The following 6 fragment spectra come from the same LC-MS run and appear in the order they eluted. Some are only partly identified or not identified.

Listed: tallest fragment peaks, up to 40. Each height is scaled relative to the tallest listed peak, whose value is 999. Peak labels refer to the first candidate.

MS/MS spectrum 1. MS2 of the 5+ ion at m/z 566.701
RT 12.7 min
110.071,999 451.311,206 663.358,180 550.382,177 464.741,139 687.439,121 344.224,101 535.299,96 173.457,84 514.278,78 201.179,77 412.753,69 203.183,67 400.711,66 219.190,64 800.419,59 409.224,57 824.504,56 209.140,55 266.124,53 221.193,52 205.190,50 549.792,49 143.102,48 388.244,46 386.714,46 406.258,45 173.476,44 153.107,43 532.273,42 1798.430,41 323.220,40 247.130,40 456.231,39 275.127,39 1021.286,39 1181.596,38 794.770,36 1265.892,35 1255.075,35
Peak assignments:
ion	m/z
Imm-H	110.071
y1	451.311
b3	663.358
y2	550.382
b5²⁺	464.741
y3	687.439
y3²⁺	344.224
b2	535.299
b6²⁺	514.278
y4²⁺	412.753
b4²⁺	400.711
b4	800.419
y4	824.504
int. QH	266.124
b7²⁺	549.792
b1	406.258
b5-NH3²⁺	456.231
Sequence: (itraq8)-TEQHQVATHQEATTHHHVK(itraq8) picked at isotope +2
Estimated confidence: 0.98
Formula: C107[13C]14H191N39[15N]2O37
Calculated monoisotopic mass: 2826.4735 Da
Intensity explained: 69%
Bonds covered: 11 of 18
Order not fixed by the main ion series: T8-H15

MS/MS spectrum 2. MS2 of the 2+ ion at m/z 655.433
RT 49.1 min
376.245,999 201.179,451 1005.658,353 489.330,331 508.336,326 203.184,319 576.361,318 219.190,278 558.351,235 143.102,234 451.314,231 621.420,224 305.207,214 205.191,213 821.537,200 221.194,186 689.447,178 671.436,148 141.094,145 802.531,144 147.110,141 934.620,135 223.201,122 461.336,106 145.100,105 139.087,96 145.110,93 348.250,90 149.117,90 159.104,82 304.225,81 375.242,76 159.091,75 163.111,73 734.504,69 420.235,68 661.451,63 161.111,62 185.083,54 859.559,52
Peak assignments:
ion	m/z
b1	376.245
b2	489.330
y2	508.336
b3	576.361
b3-H2O	558.351
y1	451.314
y3	621.420
y5	821.537
b4	689.447
b4-H2O	671.436
b5	802.531
y6	934.620
a2	461.336
a1	348.250
y4	734.504
a4	661.451
b6	859.559
Sequence: (itraq8)-AISILGK(itraq8)
Estimated confidence: 0.99
Formula: C46[13C]14H108N14[15N]2O15
Calculated monoisotopic mass: 1308.8590 Da
Intensity explained: 52%
Bonds covered: 6 of 6
Termini: one end was not made by the enzyme
Order not fixed by the main ion series: none

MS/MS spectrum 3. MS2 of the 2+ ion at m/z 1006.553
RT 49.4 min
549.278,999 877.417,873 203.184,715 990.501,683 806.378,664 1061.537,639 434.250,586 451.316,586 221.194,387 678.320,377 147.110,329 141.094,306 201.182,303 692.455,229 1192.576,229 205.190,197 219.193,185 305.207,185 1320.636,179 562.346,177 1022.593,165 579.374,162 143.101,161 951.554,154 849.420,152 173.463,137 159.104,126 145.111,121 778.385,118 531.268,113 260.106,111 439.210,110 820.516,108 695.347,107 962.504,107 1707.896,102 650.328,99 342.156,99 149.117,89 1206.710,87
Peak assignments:
ion	m/z
b2	549.278
b5	877.417
b6	990.501
b4	806.378
b7	1061.537
b1	434.250
y1	451.316
b3	678.320
y3	692.455
b8	1192.576
b9	1320.636
y2-NH3	562.346
y6	1022.593
y2	579.374
y5	951.554
a5	849.420
a4	778.385
b2-H2O	531.268
int. MQ	260.106
y4	820.516
a6	962.504
a3	650.328
y8	1206.710
Sequence: (itraq8)-EDEQALAMQLQK(itraq8)
Estimated confidence: 0.99
Formula: C72[13C]14H146N22[15N]2O28S
Calculated monoisotopic mass: 2011.0869 Da
Intensity explained: 67%
Bonds covered: 11 of 11
Termini: one end was not made by the enzyme
Order not fixed by the main ion series: none

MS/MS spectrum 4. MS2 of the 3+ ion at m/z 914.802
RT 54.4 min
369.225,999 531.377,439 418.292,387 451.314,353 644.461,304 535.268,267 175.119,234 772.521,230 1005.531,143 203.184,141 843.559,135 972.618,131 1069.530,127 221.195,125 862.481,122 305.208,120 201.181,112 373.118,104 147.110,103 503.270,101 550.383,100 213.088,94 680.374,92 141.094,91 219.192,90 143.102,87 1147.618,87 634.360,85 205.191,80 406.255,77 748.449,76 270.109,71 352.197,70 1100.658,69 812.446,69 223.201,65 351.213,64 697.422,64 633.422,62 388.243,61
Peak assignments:
ion	m/z
b2	531.377
b1	418.292
y1	451.314
b3	644.461
y6²⁺	535.268
b4	772.521
y6-CH4SO	1005.531
b5	843.559
y6	1069.530
int. DPC(cam)	373.118
y6-CH4SO²⁺	503.270
y2	550.383
int. PD	213.088
y4-CH4SO	748.449
int. DGP	270.109
b7	1100.658
y4	812.446
y3	697.422
y3-CH4SO	633.422
Sequence: (itraq8)-LLIQAEQTSDGPDPC(cam)DM(ox)VK(itraq8) picked at isotope +1
Estimated confidence: 0.99
Formula: C102[13C]14H193N29[15N]2O40S2
Calculated monoisotopic mass: 2740.3873 Da
Intensity explained: 51%
Bonds covered: 11 of 18
Order not fixed by the main ion series: E6-Q7, T8-D13, P14-C15

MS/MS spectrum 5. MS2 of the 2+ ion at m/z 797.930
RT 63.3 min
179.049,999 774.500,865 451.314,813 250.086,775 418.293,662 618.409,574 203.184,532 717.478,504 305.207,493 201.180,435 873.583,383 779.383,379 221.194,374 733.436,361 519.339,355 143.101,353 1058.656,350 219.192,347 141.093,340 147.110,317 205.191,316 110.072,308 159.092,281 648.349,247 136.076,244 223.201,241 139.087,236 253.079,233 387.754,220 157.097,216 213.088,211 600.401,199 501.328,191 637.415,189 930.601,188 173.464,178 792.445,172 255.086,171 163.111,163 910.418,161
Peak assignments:
ion	m/z
y1	179.049
b5	774.500
y2	250.086
b1	418.293
b3	618.409
b4	717.478
b6	873.583
b2	519.339
b8	1058.656
int. VG	157.097
b3-H2O	600.401
b2-H2O	501.328
b7	930.601
Sequence: (itraq8)-ITVVGVGQVGMAC(cam)
Estimated confidence: 0.99
Formula: C61[13C]7H119N18[15N]O20S2
Calculated monoisotopic mass: 1593.8525 Da
Intensity explained: 43%
Bonds covered: 10 of 12
Termini: one end was not made by the enzyme
Order not fixed by the main ion series: V9-M11

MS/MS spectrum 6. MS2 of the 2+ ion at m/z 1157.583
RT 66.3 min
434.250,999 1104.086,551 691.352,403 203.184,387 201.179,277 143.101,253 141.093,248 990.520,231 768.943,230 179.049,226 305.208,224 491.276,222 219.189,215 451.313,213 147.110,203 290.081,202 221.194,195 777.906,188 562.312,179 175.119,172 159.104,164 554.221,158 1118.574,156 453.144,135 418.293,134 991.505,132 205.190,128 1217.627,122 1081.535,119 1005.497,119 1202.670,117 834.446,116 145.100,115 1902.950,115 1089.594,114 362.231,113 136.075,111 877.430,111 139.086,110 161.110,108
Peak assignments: -
Sequence: no confident match

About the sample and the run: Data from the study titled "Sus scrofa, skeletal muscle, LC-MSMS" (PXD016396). The sample derives from Sus scrofa domesticus. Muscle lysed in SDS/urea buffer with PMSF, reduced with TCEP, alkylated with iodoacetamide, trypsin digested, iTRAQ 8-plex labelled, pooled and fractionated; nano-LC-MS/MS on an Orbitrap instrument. The sample: run type: fraction series; strain: Duroc x Landrace x Large White crossbred; material: longissimus dorsi skeletal muscle; multiplexed diets: control (1.31% lysine), lysine deficiency (0.83% lysine), lysine rescue, pooled reference; fraction: 8. The digesting enzyme was trypsin. Which instrument and fragmentation? Orbitrap Fusion and HCD.